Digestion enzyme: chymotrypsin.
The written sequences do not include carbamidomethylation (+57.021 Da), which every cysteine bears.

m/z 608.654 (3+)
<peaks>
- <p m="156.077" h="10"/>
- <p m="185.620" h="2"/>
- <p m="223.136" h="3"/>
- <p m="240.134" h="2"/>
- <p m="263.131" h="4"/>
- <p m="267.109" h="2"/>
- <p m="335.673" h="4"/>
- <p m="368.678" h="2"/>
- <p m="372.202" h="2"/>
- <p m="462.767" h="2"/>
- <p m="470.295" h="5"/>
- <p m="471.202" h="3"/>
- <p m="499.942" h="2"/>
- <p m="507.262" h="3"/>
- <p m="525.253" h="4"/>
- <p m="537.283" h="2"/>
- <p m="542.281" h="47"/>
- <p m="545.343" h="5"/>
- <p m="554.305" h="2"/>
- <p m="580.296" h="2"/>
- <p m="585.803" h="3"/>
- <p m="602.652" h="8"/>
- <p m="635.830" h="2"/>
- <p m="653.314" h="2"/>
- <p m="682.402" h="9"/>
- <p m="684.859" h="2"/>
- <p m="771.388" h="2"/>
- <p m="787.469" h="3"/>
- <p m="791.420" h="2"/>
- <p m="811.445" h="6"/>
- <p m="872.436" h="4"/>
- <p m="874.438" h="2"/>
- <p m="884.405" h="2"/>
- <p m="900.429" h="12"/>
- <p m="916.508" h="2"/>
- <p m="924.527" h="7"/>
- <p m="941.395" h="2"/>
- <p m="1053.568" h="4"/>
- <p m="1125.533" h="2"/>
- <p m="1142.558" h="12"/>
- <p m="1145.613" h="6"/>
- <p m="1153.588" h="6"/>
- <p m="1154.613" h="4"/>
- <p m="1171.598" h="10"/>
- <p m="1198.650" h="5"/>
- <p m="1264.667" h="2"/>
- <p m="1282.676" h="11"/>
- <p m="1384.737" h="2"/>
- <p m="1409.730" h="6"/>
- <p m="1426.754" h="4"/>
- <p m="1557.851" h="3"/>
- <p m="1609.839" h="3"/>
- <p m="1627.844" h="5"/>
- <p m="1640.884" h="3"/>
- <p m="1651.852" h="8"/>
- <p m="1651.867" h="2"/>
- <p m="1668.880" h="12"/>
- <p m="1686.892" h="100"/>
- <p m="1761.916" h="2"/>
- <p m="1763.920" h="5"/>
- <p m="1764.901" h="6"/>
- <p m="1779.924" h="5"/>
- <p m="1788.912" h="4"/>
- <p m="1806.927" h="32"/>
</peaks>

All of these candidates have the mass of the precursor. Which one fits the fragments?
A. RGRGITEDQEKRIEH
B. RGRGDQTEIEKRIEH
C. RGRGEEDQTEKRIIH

Best fit: B
In terms of matched b and y ions, the counts are 10 for A, 19 for B and 3 for C.

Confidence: 0.99
Peak labels:
156.08,y1
185.62,b3 2+
263.13,b5-NH3 2+
267.11,y2-H2O
335.67,b6 2+
462.77,y7 2+
507.26,b9 2+
525.25,b5-NH3
537.28,y4-NH3
542.28,b5
554.31,y4
602.65,prec-H2O 3+
635.83,b11 2+
653.31,b6-NH3
682.40,y5
771.39,b7
811.45,y6
872.44,a8
900.43,b8
924.53,y7
1053.57,y8
1125.53,b10-NH3
1142.56,b10
1154.61,y9
1264.67,y10-H2O
1282.68,y10
1409.73,b12-NH3
1426.75,b12
1640.88,a14
1651.85,b14-NH3
1668.88,b14